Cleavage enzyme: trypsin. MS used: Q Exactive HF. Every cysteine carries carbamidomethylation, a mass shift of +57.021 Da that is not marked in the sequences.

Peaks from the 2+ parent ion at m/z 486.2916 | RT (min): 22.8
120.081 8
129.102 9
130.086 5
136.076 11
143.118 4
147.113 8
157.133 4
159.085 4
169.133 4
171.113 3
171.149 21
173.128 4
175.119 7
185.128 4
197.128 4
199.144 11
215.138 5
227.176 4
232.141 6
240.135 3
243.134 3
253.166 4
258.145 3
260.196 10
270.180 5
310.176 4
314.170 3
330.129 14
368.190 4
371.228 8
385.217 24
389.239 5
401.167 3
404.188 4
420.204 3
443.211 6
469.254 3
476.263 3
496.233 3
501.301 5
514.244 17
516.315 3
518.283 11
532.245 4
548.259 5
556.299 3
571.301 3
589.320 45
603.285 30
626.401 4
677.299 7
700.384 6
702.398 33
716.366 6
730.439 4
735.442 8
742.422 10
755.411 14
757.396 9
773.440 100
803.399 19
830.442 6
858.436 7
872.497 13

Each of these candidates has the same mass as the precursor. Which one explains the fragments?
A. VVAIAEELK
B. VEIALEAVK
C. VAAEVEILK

Pick A, VVAIAEELK.

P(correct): 99%
Peak assignments:
y1 147.113
y2 260.196
y3 389.239
y4 518.283
y5 589.320
y6 702.398
y7 773.440
y8 872.497
b2 199.144
b3 270.180
y1-18 129.102
y1-17 130.086
y3-18 371.228
y5-18 571.301
a2 171.149
int. VA-28 143.118
int. AI-28 157.133
int. VA 171.113
int. AI 185.128
int. EL-28 215.138
int. EL 243.134
int. IAE 314.170
int. AEE 330.129
int. IAEE 443.211